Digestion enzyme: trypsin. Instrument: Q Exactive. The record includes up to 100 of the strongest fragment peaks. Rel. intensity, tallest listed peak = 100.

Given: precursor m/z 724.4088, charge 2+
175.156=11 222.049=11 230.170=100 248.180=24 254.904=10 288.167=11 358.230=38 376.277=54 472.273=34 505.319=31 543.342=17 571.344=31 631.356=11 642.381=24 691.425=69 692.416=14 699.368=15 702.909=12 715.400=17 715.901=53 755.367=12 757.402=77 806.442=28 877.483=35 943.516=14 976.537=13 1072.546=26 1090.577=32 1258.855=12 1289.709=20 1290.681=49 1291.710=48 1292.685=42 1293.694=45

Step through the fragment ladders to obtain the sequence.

The 2+ precursor ion, m/z 724.4088, has neutral mass 1446.803 Da.

Reading the y ions from the C-terminus, with water plus a proton (19.018) as the start:
y1 376.277: +357.259 = K(+229.16)
y2 505.319: +129.042 = E
y4 691.425: +186.106 = tentatively S + V, order unknown
y5 806.442: +115.017 = D
y6 877.483: +71.041 = A
y7 976.537: +99.054 = V
y8 1090.577: +114.040 = N
Mass difference, last y ion to MH+: 357.23 = Q with the terminal +229.16

b ions read from the N-terminal end; the starting point is a proton (1.007):
b1 358.230: +357.223 = Q with the terminal +229.16
b2 472.273: +114.043 = N
b3 571.344: +99.071 = V
b4 642.381: +71.037 = A
b5 757.402: +115.021 = D
b7 943.516: +186.114 = tentatively S + V, order unknown
b8 1072.546: +129.030 = E
Mass difference, last b ion to MH+ minus H2O: 357.25 = K(+229.16)

Putting the steps together: [TMT6plex]-QNVAD[186.114]EK[TMT6plex]. This is not a full sequence.

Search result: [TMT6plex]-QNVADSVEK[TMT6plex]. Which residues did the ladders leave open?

186.114 Da is SV, whose residues add up to 186.100.
Total: 1446.808 Da calculated, 1446.803 Da from the precursor.

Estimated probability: 99%
Peak identities:
230.170: whole tag
358.230: b1
376.277: y1
472.273: b2
505.319: y2
543.342: a3
571.344: b3
642.381: b4
691.425: y4
715.400: precursor-H2O++
715.901: precursor-NH3++
757.402: b5
806.442: y5
877.483: y6
943.516: b7
976.537: y7
1072.546: b8
1090.577: y8